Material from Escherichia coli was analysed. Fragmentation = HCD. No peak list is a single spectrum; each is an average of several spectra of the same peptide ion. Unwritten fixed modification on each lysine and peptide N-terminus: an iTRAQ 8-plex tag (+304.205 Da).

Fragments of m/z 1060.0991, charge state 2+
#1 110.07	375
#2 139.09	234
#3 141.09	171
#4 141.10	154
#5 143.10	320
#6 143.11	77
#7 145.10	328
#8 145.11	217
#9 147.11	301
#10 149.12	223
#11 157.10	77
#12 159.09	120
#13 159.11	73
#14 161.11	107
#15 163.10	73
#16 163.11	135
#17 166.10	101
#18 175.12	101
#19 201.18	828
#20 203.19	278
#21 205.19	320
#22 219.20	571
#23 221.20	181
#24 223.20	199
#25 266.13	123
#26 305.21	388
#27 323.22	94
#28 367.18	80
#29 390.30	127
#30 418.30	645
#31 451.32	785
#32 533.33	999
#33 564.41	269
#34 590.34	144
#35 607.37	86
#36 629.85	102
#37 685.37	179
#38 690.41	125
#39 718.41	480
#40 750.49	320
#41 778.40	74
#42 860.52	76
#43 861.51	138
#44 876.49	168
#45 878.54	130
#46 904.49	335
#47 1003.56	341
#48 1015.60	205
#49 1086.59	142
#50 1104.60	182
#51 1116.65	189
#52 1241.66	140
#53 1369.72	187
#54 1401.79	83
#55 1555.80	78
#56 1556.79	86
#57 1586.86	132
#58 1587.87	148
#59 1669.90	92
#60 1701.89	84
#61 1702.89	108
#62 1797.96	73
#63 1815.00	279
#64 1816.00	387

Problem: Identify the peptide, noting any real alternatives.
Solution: IDGQWVTHQWLK
Estimated confidence: high, 99%

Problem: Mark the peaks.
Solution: 110.07 (imm. H), 159.09 (imm. W), 266.13 (int HQ), 305.21 (intact tag), 367.18 (int THQ), 390.30 (a1), 418.30 (b1), 451.32 (y1), 533.33 (b2), 564.41 (y2), 590.34 (b3), 685.37 (b9^2+), 690.41 (a4), 718.41 (b4), 750.49 (y3), 778.40 (b10^2+), 860.52 (y4-18), 861.51 (y4-17), 876.49 (a5), 878.54 (y4), 904.49 (b5), 1003.56 (b6), 1015.60 (y5), 1086.59 (b7-18), 1104.60 (b7), 1116.65 (y6), 1241.66 (b8), 1369.72 (b9), 1401.79 (y8), 1555.80 (b10), 1556.79 (b10 iso1), 1586.86 (y10), 1587.87 (y10 iso1), 1701.89 (y11), 1702.89 (y11 iso1)

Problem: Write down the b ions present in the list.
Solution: b1, b2, b3, b4, b5, b6, b7, b8, b9 and b10.

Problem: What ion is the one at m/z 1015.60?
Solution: What appears at m/z 1015.60 is y5, namely the last 5 residues (HQWLK), charge 1+.

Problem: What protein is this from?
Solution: 2,3,4,5-tetrahydropyridine-2,6-dicarboxylate N-succinyltransferase (dapD, P0A9D8), residues 49 to 60.